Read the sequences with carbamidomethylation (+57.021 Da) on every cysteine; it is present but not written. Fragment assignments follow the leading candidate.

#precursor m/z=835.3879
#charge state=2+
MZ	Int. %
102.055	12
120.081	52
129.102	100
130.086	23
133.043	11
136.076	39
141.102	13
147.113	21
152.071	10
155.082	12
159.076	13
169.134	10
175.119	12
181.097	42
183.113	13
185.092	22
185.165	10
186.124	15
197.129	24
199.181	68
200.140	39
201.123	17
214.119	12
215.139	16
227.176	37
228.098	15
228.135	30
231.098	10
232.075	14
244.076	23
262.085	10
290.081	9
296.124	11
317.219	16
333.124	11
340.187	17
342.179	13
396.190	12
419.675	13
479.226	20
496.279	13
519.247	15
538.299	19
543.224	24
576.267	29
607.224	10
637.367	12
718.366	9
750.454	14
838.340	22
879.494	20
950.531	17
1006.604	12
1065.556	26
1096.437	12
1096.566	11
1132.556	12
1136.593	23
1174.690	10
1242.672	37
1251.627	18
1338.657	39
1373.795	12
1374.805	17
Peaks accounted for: 102.06 a1 | 136.08 immonium Y | 175.12 y1 | 538.30 y4 | 637.37 y5 | 750.45 y6 | 879.49 y7 | 950.53 y8 | 1065.56 y9 | 1136.59 y10 | 1251.63 y11 | 1338.66 y12
First choice: (+42.01)-SMASDADAELVSYIR
Confidence: 99%
Modified residues: acetylation on the N-terminus | Elemental formula: C70H112N18O27S | Error: -3.1 ppm | Residues whose order the peaks leave open: S1-A3, S12-I14

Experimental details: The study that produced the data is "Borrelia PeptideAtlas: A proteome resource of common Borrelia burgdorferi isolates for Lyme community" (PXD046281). Sample source (organism): Borreliella burgdorferi. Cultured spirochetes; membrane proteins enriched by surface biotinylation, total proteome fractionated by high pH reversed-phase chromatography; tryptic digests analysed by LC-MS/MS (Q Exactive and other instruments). Recorded for this sample: run type: fraction series; strain: B31-5A4; extract: total proteome, high pH reversed-phase fractionation; fraction: fraction 10.